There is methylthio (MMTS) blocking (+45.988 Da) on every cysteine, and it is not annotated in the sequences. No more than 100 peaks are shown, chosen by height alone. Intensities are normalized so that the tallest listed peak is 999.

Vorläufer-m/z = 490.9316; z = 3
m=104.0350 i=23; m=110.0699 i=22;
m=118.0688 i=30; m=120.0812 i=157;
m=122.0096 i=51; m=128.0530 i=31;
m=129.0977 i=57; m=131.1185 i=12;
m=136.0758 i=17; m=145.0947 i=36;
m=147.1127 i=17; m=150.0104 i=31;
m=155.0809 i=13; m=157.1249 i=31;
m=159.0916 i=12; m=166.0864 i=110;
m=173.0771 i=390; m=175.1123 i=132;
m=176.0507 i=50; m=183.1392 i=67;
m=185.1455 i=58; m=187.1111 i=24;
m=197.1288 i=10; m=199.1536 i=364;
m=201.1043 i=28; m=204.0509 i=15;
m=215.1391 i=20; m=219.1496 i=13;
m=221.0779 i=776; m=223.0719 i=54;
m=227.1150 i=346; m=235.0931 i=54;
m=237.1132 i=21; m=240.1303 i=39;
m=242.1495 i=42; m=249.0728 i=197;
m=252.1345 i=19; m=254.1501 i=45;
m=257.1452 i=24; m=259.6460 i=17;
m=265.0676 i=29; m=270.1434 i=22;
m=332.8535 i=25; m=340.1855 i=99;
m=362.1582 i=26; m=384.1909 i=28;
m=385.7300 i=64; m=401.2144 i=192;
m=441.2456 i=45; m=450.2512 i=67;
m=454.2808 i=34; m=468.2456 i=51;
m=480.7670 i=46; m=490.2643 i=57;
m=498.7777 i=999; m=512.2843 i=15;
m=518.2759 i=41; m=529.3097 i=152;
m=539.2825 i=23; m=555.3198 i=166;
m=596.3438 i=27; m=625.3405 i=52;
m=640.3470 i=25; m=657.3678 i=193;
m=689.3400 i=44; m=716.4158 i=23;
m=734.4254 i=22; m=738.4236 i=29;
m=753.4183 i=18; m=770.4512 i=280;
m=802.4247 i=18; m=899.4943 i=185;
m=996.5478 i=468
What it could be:
1. CVILPEIQKPER | 0.99
Calculated monoisotopic mass: 1469.7734 Da
Error: -0.3 ppm
Matched intensity: 59%
Bonds covered: 8 of 11
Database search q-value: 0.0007
Precursor neutral mass: 1469.773 Da
Peptide ends: one end was not made by the enzyme
Stretches of unproven order: C1-V2, P10-R12
Peaks accounted for:
ion	m/z
y3	401.2144
y4	529.3097
y5	657.3678
y6	770.4512
y6^2	385.7300
y7	899.4943
y7^2	450.2512
y8	996.5478
y8^2	498.7777
y9^2	555.3198
b2	249.0728
b3	362.1582
y3-NH3	384.1909
y4-NH3	512.2843
y5-NH3	640.3470
y7-H2O^2	441.2456
a1	122.0096
a2	221.0779
IQ internal	242.1495
LPE internal	340.1855
PEIQ internal	468.2456
PEIQK internal	596.3438

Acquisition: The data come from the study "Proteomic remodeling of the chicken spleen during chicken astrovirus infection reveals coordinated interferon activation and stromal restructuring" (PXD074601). The sample was prepared from Gallus gallus. Protease: trypsin. Instrument | Q Exactive.